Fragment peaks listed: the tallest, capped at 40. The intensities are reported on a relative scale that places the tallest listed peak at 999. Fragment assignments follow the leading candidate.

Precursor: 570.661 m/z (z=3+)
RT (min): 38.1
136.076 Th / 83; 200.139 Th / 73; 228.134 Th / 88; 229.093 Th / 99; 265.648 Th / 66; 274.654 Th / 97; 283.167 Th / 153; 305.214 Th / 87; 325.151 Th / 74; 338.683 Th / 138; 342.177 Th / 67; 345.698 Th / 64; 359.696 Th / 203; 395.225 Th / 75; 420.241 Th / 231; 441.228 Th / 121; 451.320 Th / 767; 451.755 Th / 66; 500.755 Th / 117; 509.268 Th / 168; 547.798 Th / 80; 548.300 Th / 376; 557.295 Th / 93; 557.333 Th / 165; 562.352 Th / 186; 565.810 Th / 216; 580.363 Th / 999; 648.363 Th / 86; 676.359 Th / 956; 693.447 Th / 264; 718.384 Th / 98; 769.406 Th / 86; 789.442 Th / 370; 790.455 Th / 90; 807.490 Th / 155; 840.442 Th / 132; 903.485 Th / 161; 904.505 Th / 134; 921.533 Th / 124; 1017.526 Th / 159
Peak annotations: 451.320 is y1; 580.363 is y2; 693.447 is y3; 807.490 is y4; 921.533 is y5; 420.241 is b1; 548.300 is b2; 676.359 is b3; 789.442 is b4; 903.485 is b5; 1017.526 is b6; 562.352 is y2-H2O; 790.455 is y4-NH3; 904.505 is y5-NH3; 648.363 is a3; 200.139 is int. LN-CO; 228.134 is int. LN; 229.093 is int. NN; 342.177 is int. LNN; 305.214 is cleaved tag
Call: (tmtpro)-DQQLNNLEK(tmtpro)
Assignment confidence: 0.99
Modifications: a TMTpro tag on the N-terminus and a TMTpro tag on K9
Theoretical neutral mass: 1708.9605 Da
Explained intensity: 70%
Taxon: Mus musculus
Observed mass: 1708.961 Da
Order taken from the database: none

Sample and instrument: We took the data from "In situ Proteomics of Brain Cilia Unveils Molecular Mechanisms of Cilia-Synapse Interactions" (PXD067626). organism=Mus musculus. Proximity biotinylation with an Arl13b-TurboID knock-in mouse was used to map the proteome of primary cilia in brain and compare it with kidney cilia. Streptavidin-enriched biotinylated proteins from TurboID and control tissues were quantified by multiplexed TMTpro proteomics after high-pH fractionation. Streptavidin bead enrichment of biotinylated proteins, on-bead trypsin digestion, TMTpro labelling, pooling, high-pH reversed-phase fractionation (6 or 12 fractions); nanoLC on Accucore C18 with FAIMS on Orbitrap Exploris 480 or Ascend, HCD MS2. The protease used was trypsin. Fragmentation: HCD.